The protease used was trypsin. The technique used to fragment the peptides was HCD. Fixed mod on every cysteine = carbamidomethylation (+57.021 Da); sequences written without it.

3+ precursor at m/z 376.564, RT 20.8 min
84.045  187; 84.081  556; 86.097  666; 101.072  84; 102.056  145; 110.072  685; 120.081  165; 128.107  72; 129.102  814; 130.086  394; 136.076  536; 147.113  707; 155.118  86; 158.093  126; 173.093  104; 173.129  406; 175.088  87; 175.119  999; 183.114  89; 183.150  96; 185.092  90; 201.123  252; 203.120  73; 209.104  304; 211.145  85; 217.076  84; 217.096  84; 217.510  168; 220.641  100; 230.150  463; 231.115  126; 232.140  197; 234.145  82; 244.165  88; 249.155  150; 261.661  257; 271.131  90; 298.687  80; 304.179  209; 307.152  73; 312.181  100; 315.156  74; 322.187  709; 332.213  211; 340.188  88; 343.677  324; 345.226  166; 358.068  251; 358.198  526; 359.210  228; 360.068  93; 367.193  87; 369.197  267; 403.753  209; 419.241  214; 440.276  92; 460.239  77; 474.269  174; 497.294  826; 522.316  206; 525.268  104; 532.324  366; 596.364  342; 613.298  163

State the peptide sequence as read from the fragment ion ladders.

Precursor neutral mass is 1126.670 Da (m/z 376.564, charge state 3+).

y series, reading in from the C-terminus, initial value water plus a proton (19.018):
y1 147.113: +128.095 = K
y3 440.276: +293.163 = maybe H + R; order not shown
y4 497.294: +57.018 = G
y5 596.364: +99.070 = V
Intact peptide (MH+) less the final y ion: 531.31 = residues left unassigned

b ions in order from the N-terminus, measured from a proton (1.007):
b2 209.104: +208.097 = maybe A + H; order not shown
b3 322.187: +113.083 = L/I
b4 419.241: +97.054 = P
b5 532.324: +113.083 = L/I

From these steps alone: <208.097>LPLVG<293.163>K. L = Leu or Ile.

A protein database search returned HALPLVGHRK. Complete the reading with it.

HA accounts for the 208.097 gap (calc. 208.096).
HR accounts for the 293.163 gap (calc. 293.160).
Calculated mass 1126.672 Da; observed 1126.670 Da.

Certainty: 99%
Explained peaks: 497.29 -> y4; 129.10 -> y1-H2O; 322.19 -> b3; 147.11 -> y1; 110.07 -> imm. H; 86.10 -> imm. L/I; 84.08 -> imm. K-NH3; 130.09 -> y1-NH3; 532.32 -> b5; 596.36 -> y5; 209.10 -> b2; 419.24 -> b4; 304.18 -> b3-H2O; 403.75 -> y7²⁺; 249.16 -> y4²⁺; 220.64 -> y3²⁺; 440.28 -> y3; 298.69 -> y5²⁺